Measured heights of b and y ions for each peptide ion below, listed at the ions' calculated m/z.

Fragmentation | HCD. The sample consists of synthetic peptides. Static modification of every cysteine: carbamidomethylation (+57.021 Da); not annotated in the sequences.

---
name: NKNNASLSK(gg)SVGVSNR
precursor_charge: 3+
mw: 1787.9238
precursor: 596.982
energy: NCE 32
peak_mz: [175.119,243.145,357.188,376.194,471.231,475.262,480.765,524.281,532.284,536.281,542.268,579.797,629.300,631.352,716.879,718.384,742.384,829.416,960.522,1047.554,1160.638]
int: [7,7,4,20,3,12,7,8,100,4,7,3,6,42,5,67,15,9,9,9,3]
ann: ["y1","b2","b3","y3","b4","y4","y8^2+","y9^2+","y5","b9^2+","b5","b10^2+","b6","y6","y13^2+","y7","b7","b8","y8","y9","y10"]

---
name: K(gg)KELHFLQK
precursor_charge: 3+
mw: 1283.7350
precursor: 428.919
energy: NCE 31
peak_mz: [147.113,268.166,275.171,336.695,371.240,375.716,388.255,393.237,449.251,457.758,500.283,505.793,521.806,535.324,569.822,613.367,672.383,750.426,785.467,897.494,914.509,1010.578,1042.604]
int: [50,4,27,35,12,40,40,27,46,8,18,18,32,100,5,8,25,23,11,15,20,5,12]
ann: ["y1","y4^2+","y2","y5^2+","b2","b5^2+","y3","y6^2+","b6^2+","y7^2+","b3","b7^2+","y8^2+","y4","b8^2+","b4","y5","b5","y6","b6","y7","b7","y8"]

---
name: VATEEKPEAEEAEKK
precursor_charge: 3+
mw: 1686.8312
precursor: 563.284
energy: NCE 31
peak_mz: [147.113,171.113,272.160,275.208,402.709,404.250,475.287,515.756,579.804,604.330,644.325,708.846,733.373,759.370,771.370,794.889,804.410,933.452,1030.505,1158.600,1287.643]
int: [7,31,3,11,1,2,6,6,8,5,18,15,4,100,1,55,4,1,36,2,1]
ann: ["y1","b2","b3","y2","y7^2+","y3","y4","y9^2+","y10^2+","y5","y11^2+","y12^2+","y6","y13^2+","b14^2+","y14^2+","y7","y8","y9","y10","y11"]

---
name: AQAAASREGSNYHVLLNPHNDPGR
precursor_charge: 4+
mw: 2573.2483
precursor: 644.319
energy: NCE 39
peak_mz: [136.074,175.119,200.103,271.140,329.193,342.177,348.165,396.691,444.220,558.263,672.308,695.322,721.842,778.384,792.375,906.418,1019.502,1043.486,1132.586,1206.550,1231.654]
int: [9,10,21,7,100,1,5,6,2,9,6,4,3,2,16,6,5,3,7,3,2]
ann: ["Y immonium","y1","b2","b3","y3","b4","y6^2+","y7^2+","y4","y5","b13^2+","y6","b14^2+","b15^2+","y7","y8","y9","b11","y10","b12","y11"]

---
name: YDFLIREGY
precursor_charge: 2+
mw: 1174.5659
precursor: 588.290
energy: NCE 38
peak_mz: [182.081,239.103,279.098,368.145,426.166,524.246,539.250,637.330,750.414,808.435,897.483,994.499,1012.510]
int: [17,4,59,2,15,35,2,94,75,2,100,5,55]
ann: ["y1","y2","b2","y3","b3","y4","b4","y5","y6","b6","y7","b8","y8"]

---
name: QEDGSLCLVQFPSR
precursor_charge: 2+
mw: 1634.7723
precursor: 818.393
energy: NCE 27
peak_mz: [175.119,258.108,262.151,359.204,373.135,430.157,503.761,506.272,517.189,560.303,630.273,634.331,689.843,733.399,790.304,846.483,903.388,1002.456,1006.514,1119.598,1130.515,1206.630,1263.651,1277.583,1378.678,1507.721]
int: [5,21,5,100,6,4,4,76,7,3,12,92,1,60,4,48,5,7,85,31,5,10,19,4,38,3]
ann: ["y1","b2","y2","y3","b3","b4","y8^2+","y4","b5","y9^2+","b6","y5","y12^2+","y6","b7","y7","b8","b9","y8","y9","b10","y10","y11","b11","y12","y13"]

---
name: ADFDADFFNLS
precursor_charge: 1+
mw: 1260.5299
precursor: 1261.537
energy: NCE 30
peak_mz: [187.071,334.140,449.167,520.204,635.231,782.299,929.368,1043.411,1156.495]
int: [16,65,100,35,56,37,17,7,13]
ann: ["b2","b3","b4","b5","b6","b7","b8","b9","b10"]

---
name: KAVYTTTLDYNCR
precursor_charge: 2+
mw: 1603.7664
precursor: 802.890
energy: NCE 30
peak_mz: [175.119,200.139,299.208,335.150,449.193,462.271,563.319,612.256,664.366,727.283,765.414,840.367,878.498,941.415,993.525,1042.462,1143.510,1306.573,1405.642,1476.679]
int: [11,19,48,5,8,40,17,67,8,38,4,29,6,56,13,79,100,75,28,17]
ann: ["y1","b2","b3","y2","y3","b4","b5","y4","b6","y5","b7","y6","b8","y7","b9","y8","y9","y10","y11","y12"]

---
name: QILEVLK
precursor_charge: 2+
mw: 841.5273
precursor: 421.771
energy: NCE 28
peak_mz: [147.113,242.150,260.197,301.200,357.742,359.265,484.277,488.308,601.392,696.429,714.476]
int: [43,7,36,29,1,43,1,62,100,2,7]
ann: ["y1","b2","y2","y5^2+","y6^2+","y3","b4","y4","y5","b6","y6"]

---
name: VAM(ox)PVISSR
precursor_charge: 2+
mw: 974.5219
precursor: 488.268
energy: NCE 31
peak_mz: [171.113,175.119,318.148,329.698,349.183,403.215,462.267,561.336,658.388,805.424,876.461]
int: [12,2,9,7,7,8,10,5,100,5,2]
ann: ["b2","y1","b3","y6^2+","y3","y7^2+","y4","y5","y6","y7","y8"]

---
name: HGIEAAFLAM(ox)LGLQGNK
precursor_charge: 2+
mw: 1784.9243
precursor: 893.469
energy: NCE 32
peak_mz: [147.113,195.088,261.156,308.172,318.177,420.224,437.214,446.236,455.743,508.251,529.260,559.320,579.289,616.341,726.357,729.425,839.441,876.461,910.478,947.498,1057.514,1060.582,1207.650,1278.688]
int: [28,100,17,47,44,6,40,34,19,29,6,18,49,46,35,27,31,16,36,8,5,20,6,8]
ann: ["y1","b2","y2","b3","y3","b8^2+","b4","y4","b9^2+","b5","b10^2+","y5","b6","y6","b7","y7","b8","y8","b9","y9","b10","y10","y11","y12"]

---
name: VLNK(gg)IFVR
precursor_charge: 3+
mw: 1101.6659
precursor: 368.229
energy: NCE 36
peak_mz: [175.119,213.160,274.187,327.203,421.256,534.340,569.341,776.478,890.521]
int: [68,11,25,4,100,69,3,16,7]
ann: ["y1","b2","y2","b3","y3","y4","b4","y5","y6"]